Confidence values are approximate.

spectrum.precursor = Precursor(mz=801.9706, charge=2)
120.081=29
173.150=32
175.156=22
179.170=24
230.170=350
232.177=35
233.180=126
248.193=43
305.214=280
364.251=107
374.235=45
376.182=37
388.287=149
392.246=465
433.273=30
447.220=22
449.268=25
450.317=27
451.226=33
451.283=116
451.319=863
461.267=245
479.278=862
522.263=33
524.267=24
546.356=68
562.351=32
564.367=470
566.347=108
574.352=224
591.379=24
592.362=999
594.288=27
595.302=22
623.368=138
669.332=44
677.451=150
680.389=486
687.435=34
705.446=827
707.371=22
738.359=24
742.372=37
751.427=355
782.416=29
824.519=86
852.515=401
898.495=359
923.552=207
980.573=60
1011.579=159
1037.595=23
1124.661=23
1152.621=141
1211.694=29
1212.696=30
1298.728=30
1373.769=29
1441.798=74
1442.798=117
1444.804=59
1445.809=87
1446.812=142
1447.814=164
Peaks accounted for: y1 (451.319) | y2 (566.347) | y3 (623.368) | y4 (680.389) | y5 (751.427) | y6 (898.495) | y7 (1011.579) | y8 (1124.661) | y9 (1211.694) | b1 (392.246) | b2 (479.278) | b3 (592.362) | b4 (705.446) | b5 (852.515) | b6 (923.552) | b7 (980.573) | b8 (1037.595) | b9 (1152.621) | b2-H2O (461.267) | b3-H2O (574.352) | b4-H2O (687.435) | a1 (364.251) | a2 (451.283) | a3 (564.367) | a4 (677.451) | a5 (824.519) | Imm-F (120.081) | whole tag (305.214) | y9 isotope (1212.696)
Best candidate: (tmtpro)-SSIIFAGGDK(tmtpro)
Probability: 0.99
Error: -0.5 ppm
Intensity explained: 80%
Cleavages seen: 9 of 9
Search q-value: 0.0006
Protein: Neuronal growth regulator 1 (Negr1, Q9Z0J8)
Protein positions: 69-78
Taxon: Rattus norvegicus
Stretches of unproven order: none

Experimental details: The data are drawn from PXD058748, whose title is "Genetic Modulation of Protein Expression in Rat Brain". In terms of species, the sample is from Rattus norvegicus. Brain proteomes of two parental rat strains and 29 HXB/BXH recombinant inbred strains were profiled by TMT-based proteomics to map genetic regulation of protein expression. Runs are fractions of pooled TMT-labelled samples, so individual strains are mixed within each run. Recorded for this sample: material: whole brain. Protease: trypsin. Instrument: Orbitrap Fusion; fragmentation: HCD.